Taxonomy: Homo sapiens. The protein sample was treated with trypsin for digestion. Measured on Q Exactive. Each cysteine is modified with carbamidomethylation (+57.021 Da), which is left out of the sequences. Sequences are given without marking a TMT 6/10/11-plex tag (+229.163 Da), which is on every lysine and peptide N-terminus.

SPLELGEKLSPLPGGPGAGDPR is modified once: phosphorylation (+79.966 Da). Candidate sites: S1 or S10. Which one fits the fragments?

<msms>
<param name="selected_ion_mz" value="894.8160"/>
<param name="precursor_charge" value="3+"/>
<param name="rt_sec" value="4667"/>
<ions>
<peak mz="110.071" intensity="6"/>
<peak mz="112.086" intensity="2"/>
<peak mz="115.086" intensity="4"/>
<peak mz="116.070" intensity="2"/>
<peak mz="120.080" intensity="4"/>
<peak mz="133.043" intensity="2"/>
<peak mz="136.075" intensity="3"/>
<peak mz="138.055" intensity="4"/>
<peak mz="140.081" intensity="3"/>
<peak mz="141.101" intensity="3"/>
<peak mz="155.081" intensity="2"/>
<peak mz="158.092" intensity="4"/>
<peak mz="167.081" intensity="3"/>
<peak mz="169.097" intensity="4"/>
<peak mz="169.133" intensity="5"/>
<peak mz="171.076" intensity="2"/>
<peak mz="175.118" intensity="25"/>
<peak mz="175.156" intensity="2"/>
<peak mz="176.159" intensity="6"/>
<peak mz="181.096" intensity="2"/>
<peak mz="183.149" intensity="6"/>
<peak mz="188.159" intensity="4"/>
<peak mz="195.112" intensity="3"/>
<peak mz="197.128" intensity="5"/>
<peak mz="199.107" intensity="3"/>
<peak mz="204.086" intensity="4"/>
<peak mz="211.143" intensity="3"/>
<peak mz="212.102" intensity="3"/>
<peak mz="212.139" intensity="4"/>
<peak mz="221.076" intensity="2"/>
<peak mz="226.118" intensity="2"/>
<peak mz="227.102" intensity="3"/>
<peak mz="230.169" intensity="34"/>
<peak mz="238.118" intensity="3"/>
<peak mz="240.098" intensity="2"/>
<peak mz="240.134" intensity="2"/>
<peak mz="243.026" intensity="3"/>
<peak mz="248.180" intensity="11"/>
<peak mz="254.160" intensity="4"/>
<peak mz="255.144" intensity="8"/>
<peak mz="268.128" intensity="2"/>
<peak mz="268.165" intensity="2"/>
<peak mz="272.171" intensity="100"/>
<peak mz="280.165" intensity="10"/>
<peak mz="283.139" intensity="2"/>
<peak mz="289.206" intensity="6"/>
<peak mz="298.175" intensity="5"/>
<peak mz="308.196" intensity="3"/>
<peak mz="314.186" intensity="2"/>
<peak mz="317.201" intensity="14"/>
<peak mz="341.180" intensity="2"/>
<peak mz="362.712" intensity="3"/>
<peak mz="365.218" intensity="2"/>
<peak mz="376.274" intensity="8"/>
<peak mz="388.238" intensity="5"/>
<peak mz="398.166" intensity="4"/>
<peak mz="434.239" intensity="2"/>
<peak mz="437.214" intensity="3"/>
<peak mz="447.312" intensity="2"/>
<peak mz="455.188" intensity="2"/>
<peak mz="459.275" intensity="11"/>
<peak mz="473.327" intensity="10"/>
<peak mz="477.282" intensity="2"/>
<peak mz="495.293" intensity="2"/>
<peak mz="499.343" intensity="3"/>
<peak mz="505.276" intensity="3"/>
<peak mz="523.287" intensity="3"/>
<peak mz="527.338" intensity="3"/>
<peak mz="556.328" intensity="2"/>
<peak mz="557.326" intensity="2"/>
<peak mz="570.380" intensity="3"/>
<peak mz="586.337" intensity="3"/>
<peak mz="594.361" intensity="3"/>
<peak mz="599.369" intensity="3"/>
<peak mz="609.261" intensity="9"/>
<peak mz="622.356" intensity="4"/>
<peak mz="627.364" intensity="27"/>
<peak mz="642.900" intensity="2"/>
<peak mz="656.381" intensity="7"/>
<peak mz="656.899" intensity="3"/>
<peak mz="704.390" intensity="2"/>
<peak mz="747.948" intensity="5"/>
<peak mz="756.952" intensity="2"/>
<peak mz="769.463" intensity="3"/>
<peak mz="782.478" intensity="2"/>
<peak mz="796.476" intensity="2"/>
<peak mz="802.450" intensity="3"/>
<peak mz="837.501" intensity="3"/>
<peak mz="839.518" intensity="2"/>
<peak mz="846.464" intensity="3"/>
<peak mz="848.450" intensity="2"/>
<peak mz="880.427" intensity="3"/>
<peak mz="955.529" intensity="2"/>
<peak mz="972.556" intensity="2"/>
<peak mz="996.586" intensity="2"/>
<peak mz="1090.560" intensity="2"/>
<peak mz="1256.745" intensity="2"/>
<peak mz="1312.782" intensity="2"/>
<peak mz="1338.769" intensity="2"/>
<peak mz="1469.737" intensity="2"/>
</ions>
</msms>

b1 at 317.201, b4 at 656.381 and b8++ at 656.899: consistent with S10, not with S1. The modification is placed on S10, which gives SPLELGEKLS(+79.97)PLPGGPGAGDPR.

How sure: high, 99%
Fragment annotation:
175.118 y1
272.171 y2
880.427 y10
1090.560 y12
317.201 b1
527.338 b3
656.381 b4
769.463 b5
955.529 b7
1312.782 b8
656.899 b8++
158.092 y1-NH3
254.160 y2-H2O
255.144 y2-NH3
747.948 b10-H3PO4++
796.476 b11-H3PO4++
289.206 a1
499.343 a3
212.102 internal-PGG
226.118 internal-PGA
268.165 internal-LPG
283.139 internal-GPGA
308.196 internal-PLP
365.218 internal-PLPG
398.166 internal-PGAGD
437.214 internal-PGGPGA
112.086 immonium R-NH3
230.169 cleaved tag